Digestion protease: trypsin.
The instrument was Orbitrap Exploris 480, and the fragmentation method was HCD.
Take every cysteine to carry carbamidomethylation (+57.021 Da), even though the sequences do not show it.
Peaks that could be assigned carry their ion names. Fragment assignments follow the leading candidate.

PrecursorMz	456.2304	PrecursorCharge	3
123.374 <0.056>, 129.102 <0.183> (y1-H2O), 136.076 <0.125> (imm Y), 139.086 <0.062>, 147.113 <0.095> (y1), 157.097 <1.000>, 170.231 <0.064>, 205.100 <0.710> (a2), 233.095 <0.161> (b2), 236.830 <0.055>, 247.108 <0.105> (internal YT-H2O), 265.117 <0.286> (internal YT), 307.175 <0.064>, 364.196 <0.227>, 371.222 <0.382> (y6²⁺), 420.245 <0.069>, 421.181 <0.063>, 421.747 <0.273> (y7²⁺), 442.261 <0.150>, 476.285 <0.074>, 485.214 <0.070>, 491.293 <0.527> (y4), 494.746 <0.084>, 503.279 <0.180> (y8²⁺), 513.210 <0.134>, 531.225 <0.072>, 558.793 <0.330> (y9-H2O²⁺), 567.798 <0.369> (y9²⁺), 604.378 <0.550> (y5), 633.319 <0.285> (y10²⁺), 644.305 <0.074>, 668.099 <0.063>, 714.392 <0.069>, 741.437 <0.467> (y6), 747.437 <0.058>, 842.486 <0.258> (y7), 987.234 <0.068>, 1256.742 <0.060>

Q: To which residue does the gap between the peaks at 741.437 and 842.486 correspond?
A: Spacing 101.049 -> threonine (T), residue mass 101.048.

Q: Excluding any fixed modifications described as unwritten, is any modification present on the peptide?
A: No, none to report.

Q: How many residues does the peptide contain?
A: Its length is 11 residues.

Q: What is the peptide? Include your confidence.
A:
1) TMEYTHISRTK - almost certain, 99%

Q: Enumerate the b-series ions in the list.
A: b2.

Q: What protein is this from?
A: Kinesin-like protein KIF13A isoform X1 (LOC113501815, A0A7E5WDX4), residues 1617 to 1627.

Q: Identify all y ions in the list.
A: y1, y4, y5, y6, y7, y8, y9 and y10.

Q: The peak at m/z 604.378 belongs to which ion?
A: The ion at m/z 604.378 is y5, corresponding to the last 5 residues (ISRTK), charge 1+.